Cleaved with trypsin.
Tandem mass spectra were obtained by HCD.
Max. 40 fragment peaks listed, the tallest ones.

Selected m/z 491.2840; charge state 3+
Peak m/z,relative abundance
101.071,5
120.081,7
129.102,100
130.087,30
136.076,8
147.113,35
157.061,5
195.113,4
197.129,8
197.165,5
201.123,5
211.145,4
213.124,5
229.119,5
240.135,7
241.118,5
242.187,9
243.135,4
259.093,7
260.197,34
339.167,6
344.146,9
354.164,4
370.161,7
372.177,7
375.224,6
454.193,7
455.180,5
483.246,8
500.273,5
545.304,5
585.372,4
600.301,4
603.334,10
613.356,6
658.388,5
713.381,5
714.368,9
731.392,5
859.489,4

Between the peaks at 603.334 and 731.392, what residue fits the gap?
The observed gap, 128.058, agrees with the residue mass of glutamine (Q), 128.059.

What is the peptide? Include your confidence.
KEELLKQLDDLK
Confidence: firm

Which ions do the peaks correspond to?
immonium Q 101.071; y1-H2O 129.102; y1-NH3 130.087; y1 147.113; LD-CO internal 201.123; LD internal 229.119; b2-H2O 240.135; b2-NH3 241.118; y2-H2O 242.187; EL internal 243.135; EE internal 259.093; y2 260.197; LDD internal 344.146; EEL-H2O internal 354.164; b3-NH3 370.161; EEL internal 372.177; y3 375.224; b4-NH3 483.246; b4 500.273; y5 603.334; b5 613.356; y6-H2O 713.381; y6-NH3 714.368; y6 731.392; y7 859.489